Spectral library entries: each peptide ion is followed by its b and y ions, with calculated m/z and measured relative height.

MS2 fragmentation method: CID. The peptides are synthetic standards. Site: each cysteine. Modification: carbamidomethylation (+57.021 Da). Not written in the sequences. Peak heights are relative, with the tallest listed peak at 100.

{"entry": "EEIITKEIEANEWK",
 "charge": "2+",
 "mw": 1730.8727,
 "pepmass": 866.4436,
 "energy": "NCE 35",
 "moz": [259.092, 372.177, 445.224, 462.235, 485.261, 509.746, 543.290, 573.793, 586.308, 624.317, 635.830, 647.315, 680.859, 700.351, 714.403, 737.401, 776.357, 793.391, 801.922, 843.446, 889.441, 956.530, 1018.484, 1146.579, 1156.610, 1247.627, 1360.711, 1473.795, 1585.774],
 "I": [8, 25, 1, 4, 7, 2, 1, 5, 6, 22, 1, 1, 44, 3, 1, 59, 13, 6, 17, 8, 3, 3, 23, 51, 2, 100, 27, 4, 5],
 "assignment": ["b2+", "b3+", "y7++", "y3+", "b4+", "y8++", "b9++", "y9++", "b5+", "y10++", "b11++", "y5+", "y11++", "b12++", "b6+", "y12++", "y6+", "b13++", "y13++", "b7+", "y7+", "b8+", "y8+", "y9+", "b10+", "y10+", "y11+", "y12+", "b13+"]}

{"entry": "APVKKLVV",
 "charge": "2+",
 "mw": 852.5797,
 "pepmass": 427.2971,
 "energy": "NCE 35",
 "moz": [169.097, 198.634, 217.155, 268.166, 319.223, 343.252, 368.758, 391.779, 396.261, 458.334, 524.355, 586.429, 637.440, 685.497, 736.508, 782.550],
 "I": [14, 1, 6, 6, 2, 11, 91, 100, 3, 5, 5, 17, 11, 21, 14, 2],
 "assignment": ["b2+", "b4++", "y2+", "b3+", "b6++", "y6++", "b7++", "y7++", "b4+", "y4+", "b5+", "y5+", "b6+", "y6+", "b7+", "y7+"]}

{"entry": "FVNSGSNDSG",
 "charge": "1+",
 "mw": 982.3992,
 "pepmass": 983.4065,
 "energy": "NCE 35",
 "moz": [361.187, 392.141, 448.219, 479.173, 505.241, 536.195, 592.273, 623.227, 706.315, 737.270, 821.342, 908.374],
 "I": [5, 1, 4, 4, 8, 14, 13, 50, 17, 94, 100, 55],
 "assignment": ["b3+", "y4+", "b4+", "y5+", "b5+", "y6+", "b6+", "y7+", "b7+", "y8+", "b8+", "b9+"]}

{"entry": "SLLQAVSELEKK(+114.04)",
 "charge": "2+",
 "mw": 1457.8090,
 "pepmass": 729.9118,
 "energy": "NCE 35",
 "moz": [261.156, 314.207, 389.251, 424.230, 442.266, 509.282, 513.303, 518.293, 573.312, 612.372, 629.854, 631.377, 686.396, 699.404, 760.420, 828.446, 847.452, 941.530, 946.520, 1017.557, 1070.573, 1145.616, 1198.668, 1258.700],
 "I": [15, 8, 23, 5, 6, 1, 17, 16, 9, 26, 42, 28, 10, 8, 20, 8, 100, 9, 47, 42, 12, 13, 6, 3],
 "assignment": ["y1+", "b3+", "y2+", "y6++", "b4+", "y8++", "b5+", "y3+", "y9++", "b6+", "y10++", "y4+", "y11++", "b7+", "y5+", "b8+", "y6+", "b9+", "y7+", "y8+", "b10+", "y9+", "b11+", "y10+"]}

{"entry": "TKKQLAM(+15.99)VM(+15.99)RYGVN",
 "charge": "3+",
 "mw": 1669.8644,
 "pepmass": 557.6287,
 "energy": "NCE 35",
 "moz": [230.150, 335.716, 378.179, 409.234, 427.713, 452.214, 458.768, 486.303, 501.231, 532.286, 536.749, 593.291, 599.388, 608.315, 610.336, 657.321, 670.425, 691.868, 720.379, 721.368, 755.350, 769.913, 817.460, 854.419, 916.528],
 "I": [6, 3, 2, 8, 2, 2, 5, 2, 7, 7, 100, 3, 14, 4, 5, 1, 7, 9, 16, 68, 11, 80, 1, 6, 2],
 "assignment": ["b2+", "b6++", "y6++", "b7++", "y7++", "y4+", "b8++", "b4+", "y8++", "b9++", "y9++", "y10++", "b5+", "y5+", "b10++", "y11++", "b6+", "b11++", "b12++", "y12++", "y6+", "b13++", "b7+", "y7+", "b8+"]}

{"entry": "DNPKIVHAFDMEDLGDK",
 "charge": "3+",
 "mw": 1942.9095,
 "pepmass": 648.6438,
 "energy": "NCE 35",
 "moz": [319.161, 402.722, 432.245, 438.240, 455.225, 511.775, 535.229, 547.272, 568.309, 569.288, 570.747, 634.808, 639.277, 667.377, 676.315, 688.811, 699.330, 745.353, 756.843, 804.436, 807.355, 809.401, 813.385, 841.896, 857.927, 899.409, 914.949, 922.382, 1069.451, 1140.488],
 "I": [10, 20, 90, 30, 50, 100, 20, 30, 40, 70, 30, 40, 80, 20, 40, 90, 50, 100, 70, 20, 80, 10, 60, 20, 20, 20, 10, 100, 50, 30],
 "assignment": ["y3+", "b7++", "y4+", "b8++", "b4+", "b9++", "y9++", "y5+", "b5+", "b10++", "y10++", "b11++", "y11++", "b6+", "y6+", "y12++", "b12++", "y13++", "b13++", "b7+", "y7+", "y14++", "b14++", "b15++", "y15++", "b16++", "y16++", "y8+", "y9+", "y10+"]}